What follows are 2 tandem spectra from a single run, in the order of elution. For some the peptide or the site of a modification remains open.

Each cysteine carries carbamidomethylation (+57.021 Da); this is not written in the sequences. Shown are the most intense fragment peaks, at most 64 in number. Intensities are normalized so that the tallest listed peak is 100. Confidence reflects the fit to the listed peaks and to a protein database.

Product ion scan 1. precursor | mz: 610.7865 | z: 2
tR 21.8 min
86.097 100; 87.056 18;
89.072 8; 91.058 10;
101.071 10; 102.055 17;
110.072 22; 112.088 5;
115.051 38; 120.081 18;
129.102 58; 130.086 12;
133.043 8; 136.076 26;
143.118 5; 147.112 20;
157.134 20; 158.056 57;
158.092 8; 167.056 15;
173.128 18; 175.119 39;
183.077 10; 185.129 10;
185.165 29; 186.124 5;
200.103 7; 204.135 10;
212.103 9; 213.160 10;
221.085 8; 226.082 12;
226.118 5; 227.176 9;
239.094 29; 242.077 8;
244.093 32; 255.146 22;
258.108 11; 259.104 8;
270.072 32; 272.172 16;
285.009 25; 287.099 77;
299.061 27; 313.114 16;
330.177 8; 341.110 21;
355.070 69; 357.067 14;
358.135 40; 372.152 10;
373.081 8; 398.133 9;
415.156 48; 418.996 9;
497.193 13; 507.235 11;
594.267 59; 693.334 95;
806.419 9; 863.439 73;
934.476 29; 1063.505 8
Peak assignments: y1 +R = 175.119, y4 +CTA = 507.235, y5 +S = 594.267, y6 +V = 693.334, y7 +I = 806.419, y8 +G = 863.439, y9 +A = 934.476, b1 +(+43.01)-N = 158.056, b2 +E = 287.099, b3 +A = 358.135, b4 +G = 415.156, y1-17 = 158.092, y3-17 = 330.177, b2-17 = 270.072, b3-17 = 341.110, b4-17 = 398.133, a2 = 259.104, int. IV-28 = 185.165, int. IV = 213.160, int. EAG = 258.108, imm. L/I = 86.097, imm. N = 87.056, imm. E = 102.055, imm. R-17 = 112.088, imm. C(cam) = 133.043
Sequence: (+43.01)-NEAGIVSCTAR
How sure: firm, 99%
Could also be: none
Chemical formula: C47H81N17O19S | Observed mass: 1219.558 Da

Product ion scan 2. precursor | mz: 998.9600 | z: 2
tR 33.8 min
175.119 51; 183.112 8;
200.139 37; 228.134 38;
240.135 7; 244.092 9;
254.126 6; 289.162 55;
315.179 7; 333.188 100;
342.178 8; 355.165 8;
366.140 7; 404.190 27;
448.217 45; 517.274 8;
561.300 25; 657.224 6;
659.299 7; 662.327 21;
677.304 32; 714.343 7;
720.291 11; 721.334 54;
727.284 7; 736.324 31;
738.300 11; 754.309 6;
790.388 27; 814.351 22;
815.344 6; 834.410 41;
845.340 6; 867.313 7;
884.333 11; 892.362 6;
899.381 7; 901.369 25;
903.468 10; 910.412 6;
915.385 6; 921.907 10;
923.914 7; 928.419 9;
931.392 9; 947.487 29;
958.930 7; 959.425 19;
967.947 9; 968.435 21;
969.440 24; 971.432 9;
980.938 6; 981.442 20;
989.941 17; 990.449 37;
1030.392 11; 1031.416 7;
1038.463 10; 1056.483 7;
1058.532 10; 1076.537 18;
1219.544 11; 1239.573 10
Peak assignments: y1 +R = 175.119, y3 +GT = 333.188, y4 +D = 448.217, y5 +L = 561.300, y6 +C = 721.334, y7 +L = 834.410, y8 +L = 947.487, y9 +E = 1076.537, y3-18 = 315.179, y9-18 = 1058.532, prec-17(2+) = 990.449
Sequence: (+43.01)-NLN(+0.98)EKDYELLCLDGTR
How sure: tentative, 60%
Could also be: (+43.01)-N(+0.98)LNEKDYELLCLDGTR [speculative, 25%]
The fragments leave the site open.
Protein's organism: Homo sapiens | Observed mass: 1995.905 Da

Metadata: The sample was taken from Homo sapiens. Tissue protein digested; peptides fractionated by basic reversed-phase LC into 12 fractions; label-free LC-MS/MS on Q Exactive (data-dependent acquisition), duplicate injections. Experimental condition: material: lung tissue; clinical group: adjacent non-tumor lung; method: label-free LC-MS/MS, Q Exactive, basic reversed-phase fractionation; fraction: bRPLC fraction 12. Cleaved with trypsin. Dissociation method: HCD.